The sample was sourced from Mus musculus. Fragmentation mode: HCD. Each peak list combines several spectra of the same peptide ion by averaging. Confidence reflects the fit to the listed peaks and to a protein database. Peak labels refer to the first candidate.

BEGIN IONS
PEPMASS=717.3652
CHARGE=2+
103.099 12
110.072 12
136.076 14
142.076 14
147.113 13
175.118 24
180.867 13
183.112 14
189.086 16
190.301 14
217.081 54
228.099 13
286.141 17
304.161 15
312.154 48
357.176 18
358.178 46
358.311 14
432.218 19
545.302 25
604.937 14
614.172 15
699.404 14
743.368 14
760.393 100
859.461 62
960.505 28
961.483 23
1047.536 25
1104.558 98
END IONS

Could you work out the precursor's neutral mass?
Computed: 1432.716 Da. Method: (m/z − 1.00728) × 2.

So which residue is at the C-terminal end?
R, arginine.

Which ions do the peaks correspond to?
- 175.118: y1 +R
- 304.161: y2 +E
- 432.218: y3 +Q
- 545.302: y4 +L
- 760.393: y6 +SQ
- 859.461: y7 +V
- 960.505: y8 +T
- 1047.536: y9 +S
- 1104.558: y10 +G
- 217.081: b2 +DT
- 312.154: b3-18
- 189.086: a2

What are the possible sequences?
DTLGSTVSQLQER
Match probability: 99%

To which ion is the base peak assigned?
Assignment for m/z 760.393: y6, i.e. the last 6 residues (SQLQER), charge 1+.

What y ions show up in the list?
y1, y2, y3, y4, y6, y7, y8, y9 and y10.

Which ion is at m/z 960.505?
You are looking at y8 at m/z 960.505, which corresponds to the last 8 residues (TVSQLQER), charge 1+.

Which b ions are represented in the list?
b2.